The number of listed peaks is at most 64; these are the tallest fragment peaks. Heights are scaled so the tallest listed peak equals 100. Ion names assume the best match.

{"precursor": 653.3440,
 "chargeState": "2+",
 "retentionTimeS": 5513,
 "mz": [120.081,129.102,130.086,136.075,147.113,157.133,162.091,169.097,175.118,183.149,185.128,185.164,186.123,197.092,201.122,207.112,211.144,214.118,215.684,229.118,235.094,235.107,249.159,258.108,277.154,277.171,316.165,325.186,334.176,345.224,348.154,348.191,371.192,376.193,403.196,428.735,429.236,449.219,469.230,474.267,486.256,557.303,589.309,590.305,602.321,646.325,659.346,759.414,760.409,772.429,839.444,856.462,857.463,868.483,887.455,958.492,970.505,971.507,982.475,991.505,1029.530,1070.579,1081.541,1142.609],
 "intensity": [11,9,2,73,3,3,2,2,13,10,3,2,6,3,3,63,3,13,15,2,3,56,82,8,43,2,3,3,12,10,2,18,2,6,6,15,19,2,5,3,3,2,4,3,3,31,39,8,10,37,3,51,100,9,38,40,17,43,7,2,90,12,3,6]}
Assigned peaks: none made
Rank 1: unidentified

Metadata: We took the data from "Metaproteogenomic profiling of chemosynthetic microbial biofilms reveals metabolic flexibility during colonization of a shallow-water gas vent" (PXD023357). Recorded for this sample: organism: microbial mat metagenome (Epsilon- and Gammaproteobacteria); material: filamentous microbial biofilm; setting: shallow-water marine gas vent, about 3 m depth; extract: total protein, Laemmli buffer and urea, in-gel trypsin digest; method: label-free nanoLC-MS/MS, C18, Q Exactive HF, data-dependent acquisition. The protease used was trypsin.